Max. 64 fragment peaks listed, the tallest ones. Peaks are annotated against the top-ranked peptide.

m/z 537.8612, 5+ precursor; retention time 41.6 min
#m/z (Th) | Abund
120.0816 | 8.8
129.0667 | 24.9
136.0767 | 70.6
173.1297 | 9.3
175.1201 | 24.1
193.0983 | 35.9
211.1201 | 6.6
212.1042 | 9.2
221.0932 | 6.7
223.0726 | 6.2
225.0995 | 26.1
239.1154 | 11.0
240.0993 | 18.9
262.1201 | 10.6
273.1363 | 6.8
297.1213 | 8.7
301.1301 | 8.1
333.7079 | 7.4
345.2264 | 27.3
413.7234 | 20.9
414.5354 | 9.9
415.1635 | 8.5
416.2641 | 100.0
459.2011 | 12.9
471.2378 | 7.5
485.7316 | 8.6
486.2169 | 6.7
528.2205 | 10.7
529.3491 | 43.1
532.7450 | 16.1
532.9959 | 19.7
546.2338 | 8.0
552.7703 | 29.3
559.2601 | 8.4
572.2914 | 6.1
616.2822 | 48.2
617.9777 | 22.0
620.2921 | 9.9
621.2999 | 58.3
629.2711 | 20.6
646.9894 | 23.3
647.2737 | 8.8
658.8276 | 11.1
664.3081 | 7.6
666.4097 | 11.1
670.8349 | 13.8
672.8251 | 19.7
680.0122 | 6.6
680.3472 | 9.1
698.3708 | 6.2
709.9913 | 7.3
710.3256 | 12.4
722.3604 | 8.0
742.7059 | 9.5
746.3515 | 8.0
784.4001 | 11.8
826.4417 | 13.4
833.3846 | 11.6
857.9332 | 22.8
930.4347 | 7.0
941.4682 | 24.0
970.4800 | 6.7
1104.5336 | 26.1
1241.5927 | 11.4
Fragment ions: 416.26 (y4), 136.08 (immonium Y), 621.30 (y10(2+)), 529.35 (y5), 193.10 (int(GY-28)), 552.77 (y9(2+)), 345.23 (y3), 225.10 (int(SH)), 1104.53 (y9), 175.12 (y1), 941.47 (y8), 646.99 (y16(3+)), 857.93 (y14(2+)), 617.98 (y15(3+)), 413.72 (y7(2+)), 240.10 (b2), 670.83 (y11(2+)), 826.44 (y7), 784.40 (y13(2+)), 1241.59 (y10), 666.41 (y6), 262.12 (int(FN)), 414.54 (y10(3+)), 742.71 (y19(3+)), 212.10 (a2), 680.35 (y17(3+) iso1), 120.08 (immonium F), 297.12 (b3), 301.13 (int(HY)), 664.31 (b12-18(2+)), 471.24 (y8(2+)), 333.71 (y6(2+)), 930.43 (b16(2+)), 273.14 (int(HY-28)), 486.22 (b9(2+)), 221.09 (int(GY)), 680.01 (y17(3+)), 223.07 (b2-17), 572.29 (y14(3+))
Possible peptides:
* [Gln->pyro-Glu]-QQGYSTVSHFNIVHYDC[Carbamidomethyl]HLAAVR (0.90)
PTMs: cyclisation to pyroglutamate on the N-terminus and carbamidomethylation on C17
Formula: C119H173N35O35S
Precursor mass error: +5.3 ppm
Intensity explained: 71%
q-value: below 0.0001

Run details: Protein cleavage by trypsin. The spectra come from Orbitrap Exploris 480, and fragmentation was by HCD.